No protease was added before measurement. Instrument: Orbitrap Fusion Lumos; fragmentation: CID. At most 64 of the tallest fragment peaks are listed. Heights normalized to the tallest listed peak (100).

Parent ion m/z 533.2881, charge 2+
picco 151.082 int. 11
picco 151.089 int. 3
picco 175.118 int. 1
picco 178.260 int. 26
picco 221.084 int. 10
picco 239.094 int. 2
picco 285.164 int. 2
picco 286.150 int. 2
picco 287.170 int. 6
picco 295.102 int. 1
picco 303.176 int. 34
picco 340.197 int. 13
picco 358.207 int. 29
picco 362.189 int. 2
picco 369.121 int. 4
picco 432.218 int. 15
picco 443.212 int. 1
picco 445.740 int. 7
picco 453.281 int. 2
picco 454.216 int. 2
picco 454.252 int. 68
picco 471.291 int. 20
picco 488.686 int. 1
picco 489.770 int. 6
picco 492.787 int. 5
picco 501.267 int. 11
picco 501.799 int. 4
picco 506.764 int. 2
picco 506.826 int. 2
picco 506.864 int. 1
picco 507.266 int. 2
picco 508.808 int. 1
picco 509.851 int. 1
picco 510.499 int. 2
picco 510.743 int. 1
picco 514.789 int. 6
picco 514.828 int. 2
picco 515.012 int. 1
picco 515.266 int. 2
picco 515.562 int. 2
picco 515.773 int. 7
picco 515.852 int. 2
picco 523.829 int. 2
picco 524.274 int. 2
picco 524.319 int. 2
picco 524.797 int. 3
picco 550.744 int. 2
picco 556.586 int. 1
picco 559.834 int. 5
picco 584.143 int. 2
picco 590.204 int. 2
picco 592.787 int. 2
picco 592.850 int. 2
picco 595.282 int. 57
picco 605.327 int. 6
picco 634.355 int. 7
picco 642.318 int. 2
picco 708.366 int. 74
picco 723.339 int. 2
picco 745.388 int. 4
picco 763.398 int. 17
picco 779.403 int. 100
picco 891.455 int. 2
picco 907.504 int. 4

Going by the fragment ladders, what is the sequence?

From precursor m/z 533.2881 and charge 2+, the neutral mass comes to 1064.562 Da.

Reading from the C-terminal end, the y series starts at water plus a proton (19.018):
y1 175.118: +156.100 = R
y2 303.176: +128.058 = Q
y3 432.218: +129.042 = E
y4 595.282: +163.064 = Y
y5 708.366: +113.084 = L/I
y6 779.403: +71.037 = A
y7 907.504: +128.101 = K
Delta mass, final y ion to intact peptide (MH+): 158.06 = perhaps A + S, or G + T (order unknown)

Here is the b series, read from the N-terminus and starting from a proton (1.007):
b? 287.170: +286.163 = a gap, not read here
b? 358.207: +71.037 = A
b? 471.291: +113.084 = L/I
b? 634.355: +163.064 = Y
b? 763.398: +129.043 = E
b? 891.455: +128.057 = Q
Step from the last b ion to MH+ less water: 156.10 = R

What the steps support is [158.06]KALYEQR; they leave the rest open. L = Leu or Ile.

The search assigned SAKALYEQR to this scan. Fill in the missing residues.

Gap 158.06 -> SA (158.069)
Its calculated mass is 1064.561 Da, and the precursor gives 1064.562.

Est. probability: 99%
Peaks accounted for: 779.403 -> y(6); 708.366 -> y(5); 454.252 -> y(7)++; 595.282 -> y(4); 303.176 -> y(2); 358.207 -> b(4); 471.291 -> b(5); 763.398 -> b(7); 432.218 -> y(3); 340.197 -> b(4)-H2O; 634.355 -> b(6); 445.740 -> y(7)-NH3++; 489.770 -> y(8)++; 287.170 -> b(3); 745.388 -> b(7)-H2O; 907.504 -> y(7); 286.150 -> y(2)-NH3; 453.281 -> b(5)-H2O; 891.455 -> b(8); 285.164 -> y(2)-H2O; 175.118 -> y(1)